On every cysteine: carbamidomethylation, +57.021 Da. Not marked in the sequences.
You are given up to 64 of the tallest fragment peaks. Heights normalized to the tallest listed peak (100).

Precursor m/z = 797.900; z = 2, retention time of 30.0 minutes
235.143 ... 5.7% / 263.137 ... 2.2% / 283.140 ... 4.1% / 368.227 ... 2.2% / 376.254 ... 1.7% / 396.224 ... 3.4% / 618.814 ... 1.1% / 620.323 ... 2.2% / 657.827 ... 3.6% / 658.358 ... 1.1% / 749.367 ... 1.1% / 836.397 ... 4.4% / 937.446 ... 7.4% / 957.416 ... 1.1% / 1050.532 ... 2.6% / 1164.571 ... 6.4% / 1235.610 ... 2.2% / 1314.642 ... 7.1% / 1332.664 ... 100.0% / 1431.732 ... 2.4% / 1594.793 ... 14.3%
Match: YVAPQVWAYREGR
Certainty: very likely
Runners-up: nothing close
Mods: none
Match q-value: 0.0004
Protein: Lipid-A-disaccharide synthase (lpxB, A0A0H3C7X4)
Taxon: Caulobacter vibrioides
Measured neutral mass: 1593.785 Da
Order taken from the database: A3-P4, Q5-V6, W7-R13
Fragment annotation: 235.143 [a2] | 263.137 [b2] | 657.827 [y11-H2O^2] | 658.358 [b6] | 937.446 [y7] | 1164.571 [y9] | 1314.642 [y11-H2O] | 1332.664 [y11] | 1431.732 [y12] | 1594.793 [precursor]

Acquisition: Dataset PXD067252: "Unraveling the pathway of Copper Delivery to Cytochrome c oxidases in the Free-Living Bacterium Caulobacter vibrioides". This sample is of Caulobacter vibrioides NA1000 origin. Recorded for this sample: strain: NA1000; material: whole cells. Digestion was done with trypsin. The spectra were recorded on timsTOF Pro.